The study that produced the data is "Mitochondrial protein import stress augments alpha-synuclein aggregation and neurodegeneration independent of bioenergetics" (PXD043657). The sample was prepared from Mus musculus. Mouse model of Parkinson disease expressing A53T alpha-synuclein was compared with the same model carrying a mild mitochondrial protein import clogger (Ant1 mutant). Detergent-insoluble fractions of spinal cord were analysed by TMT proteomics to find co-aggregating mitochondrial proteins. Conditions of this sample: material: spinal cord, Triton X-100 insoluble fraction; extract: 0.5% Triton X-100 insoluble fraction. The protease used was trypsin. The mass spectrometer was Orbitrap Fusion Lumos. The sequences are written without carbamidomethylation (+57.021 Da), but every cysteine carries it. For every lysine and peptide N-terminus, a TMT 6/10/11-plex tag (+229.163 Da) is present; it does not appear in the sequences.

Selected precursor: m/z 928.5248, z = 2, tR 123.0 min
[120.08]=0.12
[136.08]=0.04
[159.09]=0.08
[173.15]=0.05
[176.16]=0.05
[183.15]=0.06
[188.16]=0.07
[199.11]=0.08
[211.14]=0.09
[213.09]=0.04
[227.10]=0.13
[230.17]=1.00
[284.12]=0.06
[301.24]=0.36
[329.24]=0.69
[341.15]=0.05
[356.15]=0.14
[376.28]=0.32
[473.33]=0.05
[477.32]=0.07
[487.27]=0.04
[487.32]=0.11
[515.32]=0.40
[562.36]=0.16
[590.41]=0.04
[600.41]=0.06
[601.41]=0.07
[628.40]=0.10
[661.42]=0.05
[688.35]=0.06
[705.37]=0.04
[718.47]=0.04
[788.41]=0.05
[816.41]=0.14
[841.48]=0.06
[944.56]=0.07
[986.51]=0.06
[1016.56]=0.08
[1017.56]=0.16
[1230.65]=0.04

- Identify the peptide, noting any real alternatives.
  VWIPDPEEVWK
Confidence: 99%

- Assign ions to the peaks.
  * 230.17 = tag ion
* 329.24 = b1
* 515.32 = b2
* 301.24 = a1
* 376.28 = y1
* 562.36 = y2
* 356.15 = int(PEE)
* 227.10 = int(PE)
* 487.32 = a2
* 628.40 = b3
* 211.14 = int(IP)
* 1016.56 = y6
* 159.09 = imm(W)
* 199.11 = int(PE-CO)
* 183.15 = int(IP-CO)
* 600.41 = a3
* 661.42 = y3
* 213.09 = int(PD)
Apparently also in the isolation window: QESNQIGPEGGILSSTTVPLVQASFPEGALTK (4+), giving y2 477.32, b2 487.27, y3 590.41, b4 688.35, y5 718.47, b5 816.41, y7 944.56, b7 986.51